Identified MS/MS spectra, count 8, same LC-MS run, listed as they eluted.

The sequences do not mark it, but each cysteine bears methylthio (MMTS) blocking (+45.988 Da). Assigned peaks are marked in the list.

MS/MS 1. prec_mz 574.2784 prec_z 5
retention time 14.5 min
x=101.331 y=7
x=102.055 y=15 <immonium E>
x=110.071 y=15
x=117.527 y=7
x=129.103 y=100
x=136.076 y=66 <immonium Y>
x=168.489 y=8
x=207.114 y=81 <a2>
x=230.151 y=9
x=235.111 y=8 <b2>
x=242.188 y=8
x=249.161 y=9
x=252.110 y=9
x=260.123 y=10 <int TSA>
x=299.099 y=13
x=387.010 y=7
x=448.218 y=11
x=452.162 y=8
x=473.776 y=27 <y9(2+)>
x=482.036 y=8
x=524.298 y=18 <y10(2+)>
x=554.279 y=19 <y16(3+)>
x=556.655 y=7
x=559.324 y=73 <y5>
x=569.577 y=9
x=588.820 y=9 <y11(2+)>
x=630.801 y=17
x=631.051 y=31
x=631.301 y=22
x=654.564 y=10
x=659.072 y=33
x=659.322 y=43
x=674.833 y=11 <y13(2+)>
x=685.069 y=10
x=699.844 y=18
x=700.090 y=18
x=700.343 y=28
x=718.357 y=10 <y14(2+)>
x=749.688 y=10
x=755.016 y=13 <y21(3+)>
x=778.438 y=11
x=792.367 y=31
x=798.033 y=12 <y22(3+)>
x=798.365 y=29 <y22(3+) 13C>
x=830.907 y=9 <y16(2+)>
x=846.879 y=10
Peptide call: AYIKEDDDEKPQSGDETSATKPLSSR, probability 0.90

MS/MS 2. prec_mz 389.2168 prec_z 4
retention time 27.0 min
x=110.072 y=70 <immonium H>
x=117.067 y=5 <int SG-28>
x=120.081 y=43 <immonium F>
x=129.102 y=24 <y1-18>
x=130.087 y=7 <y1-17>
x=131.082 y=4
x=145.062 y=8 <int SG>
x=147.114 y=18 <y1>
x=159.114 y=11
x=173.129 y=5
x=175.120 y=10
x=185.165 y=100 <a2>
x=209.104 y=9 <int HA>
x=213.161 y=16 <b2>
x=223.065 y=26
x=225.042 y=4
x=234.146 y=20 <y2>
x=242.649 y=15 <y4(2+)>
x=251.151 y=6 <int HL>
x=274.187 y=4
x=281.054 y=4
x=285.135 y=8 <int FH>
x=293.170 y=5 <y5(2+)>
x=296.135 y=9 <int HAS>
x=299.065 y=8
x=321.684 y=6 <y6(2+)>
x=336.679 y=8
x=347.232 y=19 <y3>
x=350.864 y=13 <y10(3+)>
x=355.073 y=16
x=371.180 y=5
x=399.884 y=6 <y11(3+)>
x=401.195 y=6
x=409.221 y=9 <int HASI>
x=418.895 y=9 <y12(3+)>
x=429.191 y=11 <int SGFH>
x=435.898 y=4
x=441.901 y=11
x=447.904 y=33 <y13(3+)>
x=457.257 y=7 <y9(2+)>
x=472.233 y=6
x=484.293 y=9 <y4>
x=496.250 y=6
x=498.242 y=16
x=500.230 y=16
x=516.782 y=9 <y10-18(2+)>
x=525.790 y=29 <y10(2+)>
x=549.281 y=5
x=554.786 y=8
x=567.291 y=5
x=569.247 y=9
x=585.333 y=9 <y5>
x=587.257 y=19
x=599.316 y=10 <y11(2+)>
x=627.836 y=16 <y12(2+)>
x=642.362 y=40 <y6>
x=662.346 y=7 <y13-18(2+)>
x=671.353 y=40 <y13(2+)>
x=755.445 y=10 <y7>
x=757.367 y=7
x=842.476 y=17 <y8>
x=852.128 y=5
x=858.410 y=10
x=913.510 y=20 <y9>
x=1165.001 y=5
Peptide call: LVSGFHASIGTHLSK, probability 0.99

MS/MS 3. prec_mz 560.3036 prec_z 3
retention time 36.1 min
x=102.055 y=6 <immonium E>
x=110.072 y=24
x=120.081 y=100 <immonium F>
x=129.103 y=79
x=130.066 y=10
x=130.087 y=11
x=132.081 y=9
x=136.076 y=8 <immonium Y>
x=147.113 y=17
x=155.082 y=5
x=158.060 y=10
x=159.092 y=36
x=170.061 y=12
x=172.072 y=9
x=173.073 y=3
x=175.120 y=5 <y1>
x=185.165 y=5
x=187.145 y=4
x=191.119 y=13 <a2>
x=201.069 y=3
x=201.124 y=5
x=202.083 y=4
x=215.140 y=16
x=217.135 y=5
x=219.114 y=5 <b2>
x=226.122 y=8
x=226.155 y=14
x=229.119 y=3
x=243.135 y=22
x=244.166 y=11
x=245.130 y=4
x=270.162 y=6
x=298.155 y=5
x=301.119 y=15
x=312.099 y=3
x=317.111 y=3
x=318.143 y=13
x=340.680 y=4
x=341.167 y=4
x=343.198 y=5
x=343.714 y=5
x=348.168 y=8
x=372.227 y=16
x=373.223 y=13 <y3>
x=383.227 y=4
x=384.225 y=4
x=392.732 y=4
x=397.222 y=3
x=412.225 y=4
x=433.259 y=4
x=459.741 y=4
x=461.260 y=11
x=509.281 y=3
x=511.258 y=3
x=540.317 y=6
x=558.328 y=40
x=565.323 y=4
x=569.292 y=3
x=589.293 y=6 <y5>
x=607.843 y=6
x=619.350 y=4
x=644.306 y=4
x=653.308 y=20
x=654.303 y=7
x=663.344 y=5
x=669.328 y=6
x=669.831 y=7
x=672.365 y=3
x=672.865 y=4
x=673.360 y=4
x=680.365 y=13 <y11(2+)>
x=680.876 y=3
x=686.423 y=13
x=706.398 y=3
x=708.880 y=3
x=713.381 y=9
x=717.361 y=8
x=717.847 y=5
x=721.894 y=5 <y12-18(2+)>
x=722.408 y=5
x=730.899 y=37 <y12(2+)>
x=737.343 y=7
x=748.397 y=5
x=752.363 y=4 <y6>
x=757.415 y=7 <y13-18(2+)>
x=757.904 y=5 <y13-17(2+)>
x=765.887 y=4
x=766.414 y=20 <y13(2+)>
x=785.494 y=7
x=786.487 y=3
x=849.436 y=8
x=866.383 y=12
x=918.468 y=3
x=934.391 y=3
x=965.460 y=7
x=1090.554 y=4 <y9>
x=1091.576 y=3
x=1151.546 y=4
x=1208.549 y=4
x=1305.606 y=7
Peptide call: FATLRPQIYSEPTR, probability 0.99

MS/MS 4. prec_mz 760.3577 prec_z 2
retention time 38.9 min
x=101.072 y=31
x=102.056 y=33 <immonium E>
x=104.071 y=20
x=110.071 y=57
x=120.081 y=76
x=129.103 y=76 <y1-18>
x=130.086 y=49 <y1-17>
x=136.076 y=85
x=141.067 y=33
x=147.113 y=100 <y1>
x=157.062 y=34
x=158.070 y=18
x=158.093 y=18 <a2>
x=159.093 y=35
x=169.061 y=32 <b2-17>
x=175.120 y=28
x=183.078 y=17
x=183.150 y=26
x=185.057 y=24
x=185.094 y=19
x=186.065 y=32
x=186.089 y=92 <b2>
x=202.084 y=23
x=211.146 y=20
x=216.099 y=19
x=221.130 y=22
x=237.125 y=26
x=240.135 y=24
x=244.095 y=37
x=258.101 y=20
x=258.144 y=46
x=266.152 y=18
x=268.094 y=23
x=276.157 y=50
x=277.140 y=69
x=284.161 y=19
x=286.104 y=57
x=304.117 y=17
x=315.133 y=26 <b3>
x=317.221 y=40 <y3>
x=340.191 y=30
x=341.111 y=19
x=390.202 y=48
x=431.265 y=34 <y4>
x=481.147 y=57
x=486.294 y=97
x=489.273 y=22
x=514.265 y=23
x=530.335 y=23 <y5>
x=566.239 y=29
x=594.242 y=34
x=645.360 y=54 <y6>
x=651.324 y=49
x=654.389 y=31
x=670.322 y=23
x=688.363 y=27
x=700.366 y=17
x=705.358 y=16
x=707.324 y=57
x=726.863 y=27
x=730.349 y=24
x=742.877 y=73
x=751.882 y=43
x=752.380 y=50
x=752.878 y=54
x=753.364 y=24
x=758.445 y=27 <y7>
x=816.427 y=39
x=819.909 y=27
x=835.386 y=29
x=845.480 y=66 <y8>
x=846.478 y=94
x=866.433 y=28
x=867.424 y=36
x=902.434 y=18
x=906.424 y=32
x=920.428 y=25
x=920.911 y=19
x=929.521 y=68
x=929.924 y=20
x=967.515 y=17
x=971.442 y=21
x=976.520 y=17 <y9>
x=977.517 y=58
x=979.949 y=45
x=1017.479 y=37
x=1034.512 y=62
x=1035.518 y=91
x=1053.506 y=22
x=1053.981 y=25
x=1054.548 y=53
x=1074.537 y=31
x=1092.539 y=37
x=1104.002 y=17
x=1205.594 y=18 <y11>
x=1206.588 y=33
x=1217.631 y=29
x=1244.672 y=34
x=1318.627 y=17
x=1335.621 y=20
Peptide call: ANENDMSIDVNGIK, probability 0.99

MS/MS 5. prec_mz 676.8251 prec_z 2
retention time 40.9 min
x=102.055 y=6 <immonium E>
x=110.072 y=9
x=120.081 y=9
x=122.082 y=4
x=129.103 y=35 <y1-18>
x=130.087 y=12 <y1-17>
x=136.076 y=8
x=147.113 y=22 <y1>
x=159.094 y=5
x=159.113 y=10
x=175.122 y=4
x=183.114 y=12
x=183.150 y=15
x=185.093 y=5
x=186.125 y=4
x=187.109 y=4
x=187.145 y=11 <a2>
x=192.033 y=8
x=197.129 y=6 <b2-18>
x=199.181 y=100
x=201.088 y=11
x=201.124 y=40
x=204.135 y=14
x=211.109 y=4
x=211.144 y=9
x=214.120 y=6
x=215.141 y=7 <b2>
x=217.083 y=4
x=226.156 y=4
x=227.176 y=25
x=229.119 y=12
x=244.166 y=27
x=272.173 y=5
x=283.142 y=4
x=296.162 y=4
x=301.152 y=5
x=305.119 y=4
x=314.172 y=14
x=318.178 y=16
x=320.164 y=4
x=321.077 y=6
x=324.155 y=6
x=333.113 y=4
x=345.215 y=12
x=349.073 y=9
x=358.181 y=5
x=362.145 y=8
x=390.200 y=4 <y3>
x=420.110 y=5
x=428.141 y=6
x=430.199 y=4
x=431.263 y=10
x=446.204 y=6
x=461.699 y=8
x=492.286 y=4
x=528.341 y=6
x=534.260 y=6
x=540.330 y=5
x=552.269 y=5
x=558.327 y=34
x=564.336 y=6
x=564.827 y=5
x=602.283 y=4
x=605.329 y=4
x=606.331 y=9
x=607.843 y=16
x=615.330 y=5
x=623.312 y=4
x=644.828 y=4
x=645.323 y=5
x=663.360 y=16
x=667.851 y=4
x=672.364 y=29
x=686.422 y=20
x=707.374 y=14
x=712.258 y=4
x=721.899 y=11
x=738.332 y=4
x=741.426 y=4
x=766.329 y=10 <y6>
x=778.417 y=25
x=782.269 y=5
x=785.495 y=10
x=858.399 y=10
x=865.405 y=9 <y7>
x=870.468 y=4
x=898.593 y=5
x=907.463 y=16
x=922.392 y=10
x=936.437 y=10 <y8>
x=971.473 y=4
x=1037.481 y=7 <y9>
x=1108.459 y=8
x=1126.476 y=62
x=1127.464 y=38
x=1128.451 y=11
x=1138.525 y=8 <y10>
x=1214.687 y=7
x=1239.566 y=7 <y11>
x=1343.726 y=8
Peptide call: ITTTAVNCLNEK, probability 0.90

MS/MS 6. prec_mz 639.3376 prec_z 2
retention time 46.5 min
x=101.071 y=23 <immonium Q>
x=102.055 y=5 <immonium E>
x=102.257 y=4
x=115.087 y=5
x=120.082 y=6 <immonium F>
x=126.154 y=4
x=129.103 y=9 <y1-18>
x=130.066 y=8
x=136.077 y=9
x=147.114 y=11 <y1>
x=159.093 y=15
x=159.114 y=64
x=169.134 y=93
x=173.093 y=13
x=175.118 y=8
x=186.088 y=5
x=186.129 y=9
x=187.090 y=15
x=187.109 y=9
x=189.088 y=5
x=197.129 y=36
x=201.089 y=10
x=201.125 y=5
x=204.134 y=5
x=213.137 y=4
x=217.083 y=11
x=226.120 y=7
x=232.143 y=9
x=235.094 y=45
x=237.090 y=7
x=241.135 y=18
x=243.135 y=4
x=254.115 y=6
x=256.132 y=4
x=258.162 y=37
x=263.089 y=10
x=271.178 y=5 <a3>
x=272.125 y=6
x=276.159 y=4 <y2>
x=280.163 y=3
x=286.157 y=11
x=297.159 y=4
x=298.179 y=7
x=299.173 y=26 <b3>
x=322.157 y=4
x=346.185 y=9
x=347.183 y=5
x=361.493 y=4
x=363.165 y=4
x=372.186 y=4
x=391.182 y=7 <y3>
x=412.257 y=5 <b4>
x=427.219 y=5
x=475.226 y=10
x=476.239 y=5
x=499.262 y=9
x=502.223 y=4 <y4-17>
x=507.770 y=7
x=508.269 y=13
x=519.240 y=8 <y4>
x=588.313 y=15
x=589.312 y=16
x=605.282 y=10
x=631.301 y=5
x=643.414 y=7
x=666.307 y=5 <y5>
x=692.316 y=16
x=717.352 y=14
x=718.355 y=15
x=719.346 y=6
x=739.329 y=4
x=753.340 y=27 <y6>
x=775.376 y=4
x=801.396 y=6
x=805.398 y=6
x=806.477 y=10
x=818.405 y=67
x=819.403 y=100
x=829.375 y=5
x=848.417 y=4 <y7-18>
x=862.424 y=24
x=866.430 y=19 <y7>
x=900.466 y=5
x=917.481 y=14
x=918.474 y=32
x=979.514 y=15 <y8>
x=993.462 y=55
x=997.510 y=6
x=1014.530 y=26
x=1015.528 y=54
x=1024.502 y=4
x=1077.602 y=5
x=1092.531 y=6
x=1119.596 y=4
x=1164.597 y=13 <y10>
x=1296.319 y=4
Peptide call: IGQLLSFQDEK, probability 0.90

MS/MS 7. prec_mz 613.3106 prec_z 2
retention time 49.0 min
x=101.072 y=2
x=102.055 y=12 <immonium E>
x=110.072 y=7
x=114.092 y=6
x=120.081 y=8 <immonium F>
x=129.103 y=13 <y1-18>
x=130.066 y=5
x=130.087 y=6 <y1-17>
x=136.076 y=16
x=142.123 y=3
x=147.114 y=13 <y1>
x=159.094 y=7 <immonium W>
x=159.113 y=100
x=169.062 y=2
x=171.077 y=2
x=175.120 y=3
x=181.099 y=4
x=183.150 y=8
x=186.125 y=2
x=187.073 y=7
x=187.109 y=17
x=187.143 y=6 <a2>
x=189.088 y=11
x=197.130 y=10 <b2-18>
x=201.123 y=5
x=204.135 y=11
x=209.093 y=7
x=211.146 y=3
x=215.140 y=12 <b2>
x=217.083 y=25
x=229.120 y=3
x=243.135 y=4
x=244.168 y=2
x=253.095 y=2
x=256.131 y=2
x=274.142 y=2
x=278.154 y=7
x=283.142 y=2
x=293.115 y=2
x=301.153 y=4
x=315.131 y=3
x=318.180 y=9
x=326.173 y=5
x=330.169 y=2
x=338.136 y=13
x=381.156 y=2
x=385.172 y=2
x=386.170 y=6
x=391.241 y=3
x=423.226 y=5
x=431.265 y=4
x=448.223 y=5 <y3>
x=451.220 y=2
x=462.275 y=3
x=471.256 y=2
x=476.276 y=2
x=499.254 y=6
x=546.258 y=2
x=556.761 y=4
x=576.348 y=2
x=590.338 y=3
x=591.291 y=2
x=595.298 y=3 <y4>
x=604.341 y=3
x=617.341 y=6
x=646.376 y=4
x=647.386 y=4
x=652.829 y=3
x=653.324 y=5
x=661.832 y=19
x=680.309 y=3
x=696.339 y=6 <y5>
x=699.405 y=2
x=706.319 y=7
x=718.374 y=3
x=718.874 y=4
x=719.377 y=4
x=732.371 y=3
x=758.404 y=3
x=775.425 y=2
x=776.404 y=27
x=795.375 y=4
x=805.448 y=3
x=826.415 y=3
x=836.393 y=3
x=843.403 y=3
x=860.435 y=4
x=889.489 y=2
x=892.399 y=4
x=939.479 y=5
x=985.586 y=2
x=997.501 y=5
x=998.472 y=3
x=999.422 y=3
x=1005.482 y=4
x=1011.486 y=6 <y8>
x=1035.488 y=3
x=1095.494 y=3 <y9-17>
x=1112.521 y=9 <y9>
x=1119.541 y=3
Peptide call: ITSEVTFWDK, probability 0.99

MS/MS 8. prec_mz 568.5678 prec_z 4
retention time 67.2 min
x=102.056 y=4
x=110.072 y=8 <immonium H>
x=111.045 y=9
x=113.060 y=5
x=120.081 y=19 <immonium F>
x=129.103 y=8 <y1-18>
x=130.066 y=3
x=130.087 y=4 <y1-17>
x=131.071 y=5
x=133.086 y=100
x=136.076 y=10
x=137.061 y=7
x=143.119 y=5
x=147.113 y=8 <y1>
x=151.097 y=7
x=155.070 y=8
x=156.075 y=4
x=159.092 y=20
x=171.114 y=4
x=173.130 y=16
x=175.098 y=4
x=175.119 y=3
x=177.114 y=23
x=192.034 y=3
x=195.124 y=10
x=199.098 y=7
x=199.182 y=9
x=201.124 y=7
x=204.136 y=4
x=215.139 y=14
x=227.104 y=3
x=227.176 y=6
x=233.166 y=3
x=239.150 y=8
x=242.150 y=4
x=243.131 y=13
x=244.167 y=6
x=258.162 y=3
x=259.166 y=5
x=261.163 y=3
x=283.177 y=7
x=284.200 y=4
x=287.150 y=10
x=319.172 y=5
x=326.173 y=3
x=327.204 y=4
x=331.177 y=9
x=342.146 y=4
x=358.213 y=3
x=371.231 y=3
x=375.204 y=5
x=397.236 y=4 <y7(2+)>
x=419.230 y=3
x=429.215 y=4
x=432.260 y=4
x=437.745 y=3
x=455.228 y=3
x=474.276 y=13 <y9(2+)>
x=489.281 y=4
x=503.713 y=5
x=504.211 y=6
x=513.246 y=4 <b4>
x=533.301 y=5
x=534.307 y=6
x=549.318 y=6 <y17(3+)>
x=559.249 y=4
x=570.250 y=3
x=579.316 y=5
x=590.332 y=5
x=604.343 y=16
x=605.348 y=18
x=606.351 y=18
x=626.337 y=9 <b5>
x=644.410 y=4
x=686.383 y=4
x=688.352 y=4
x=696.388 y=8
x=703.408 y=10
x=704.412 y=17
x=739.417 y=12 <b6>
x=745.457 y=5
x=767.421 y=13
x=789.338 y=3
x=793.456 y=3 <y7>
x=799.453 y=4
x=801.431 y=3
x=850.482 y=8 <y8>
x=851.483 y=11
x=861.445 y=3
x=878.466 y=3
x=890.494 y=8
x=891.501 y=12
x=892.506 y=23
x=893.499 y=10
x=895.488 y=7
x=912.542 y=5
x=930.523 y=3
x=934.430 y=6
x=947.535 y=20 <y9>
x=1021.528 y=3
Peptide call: FDHLLLLSGGTGLPGPLDHAIK, probability 0.90

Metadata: Biological source: Saccharomyces cerevisiae. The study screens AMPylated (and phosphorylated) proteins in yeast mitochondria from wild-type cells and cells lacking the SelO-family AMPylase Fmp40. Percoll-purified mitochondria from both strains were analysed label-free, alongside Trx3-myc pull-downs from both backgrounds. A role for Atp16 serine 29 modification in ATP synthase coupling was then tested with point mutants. Digestion protease: trypsin.